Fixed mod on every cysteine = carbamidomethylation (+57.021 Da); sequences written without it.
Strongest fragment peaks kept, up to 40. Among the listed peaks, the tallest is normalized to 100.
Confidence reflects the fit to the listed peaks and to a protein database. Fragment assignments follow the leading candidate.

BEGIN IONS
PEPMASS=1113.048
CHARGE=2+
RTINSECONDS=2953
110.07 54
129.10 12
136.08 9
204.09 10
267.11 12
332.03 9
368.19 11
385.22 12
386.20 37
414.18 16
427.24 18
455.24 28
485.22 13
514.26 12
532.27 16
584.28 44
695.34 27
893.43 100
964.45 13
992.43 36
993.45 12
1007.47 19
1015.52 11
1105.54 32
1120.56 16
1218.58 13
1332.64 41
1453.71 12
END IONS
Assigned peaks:
ion	m/z
imm. H	110.07
y_1-H2O+	129.10
imm. Y	136.08
int HE	267.11
y_3-H2O+	385.22
y_3-NH3+	386.20
int FHE	414.18
a_4+	427.24
b_4+	455.24
y_4-H2O+	514.26
y_4+	532.27
b_5+	584.28
y_5+	695.34
y_7+	893.43
a_9+	964.45
b_9+	992.43
y_8+	1007.47
b_10+	1105.54
y_9+	1120.56
b_12+	1332.64
y_12+	1453.71
Ranked matches:
1) VAFHESTGYLLNPTYEQQK (near certain, 99%)
Monoisotopic mass: 2224.0800 Da | Explained intensity: 88% | Bond coverage: 9 of 18 | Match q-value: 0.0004 | Observed mass: 2224.081 Da | Residues whose order the peaks leave open: V1-H4, S6-T7, G8-Y9, P13-T14, E16-K19

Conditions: The proteins were cleaved with trypsin. Which instrument and fragmentation? Q Exactive HF and HCD.